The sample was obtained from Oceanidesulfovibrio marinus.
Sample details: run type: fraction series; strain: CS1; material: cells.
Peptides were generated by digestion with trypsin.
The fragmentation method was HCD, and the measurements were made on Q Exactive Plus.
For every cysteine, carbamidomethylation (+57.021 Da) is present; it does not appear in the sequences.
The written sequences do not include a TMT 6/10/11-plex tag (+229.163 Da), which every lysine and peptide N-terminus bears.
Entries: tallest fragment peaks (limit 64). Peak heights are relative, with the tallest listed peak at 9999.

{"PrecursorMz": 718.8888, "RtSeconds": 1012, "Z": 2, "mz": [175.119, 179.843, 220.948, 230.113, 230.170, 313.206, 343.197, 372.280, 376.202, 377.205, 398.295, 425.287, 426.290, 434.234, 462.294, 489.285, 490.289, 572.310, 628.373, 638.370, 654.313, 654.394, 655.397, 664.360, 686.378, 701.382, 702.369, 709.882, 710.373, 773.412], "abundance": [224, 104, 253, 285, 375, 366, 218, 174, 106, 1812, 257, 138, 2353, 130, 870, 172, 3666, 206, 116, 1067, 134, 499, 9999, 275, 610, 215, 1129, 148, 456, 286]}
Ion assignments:
175.119 → y1
434.234 → y4
773.412 → y7
664.360 → b3
709.882 → parent-H2O++
710.373 → parent-NH3++
230.170 → cleaved tag
Plausible peptides:
* RYDLPESTAR, probability 90%
Elemental formula: C59[13C]4H102N17[15N]O20; Intensity explained: 7%; Neutral mass: 1435.763 Da; Order not fixed by the main ion series: R1-D3, L4-E6, S7-A9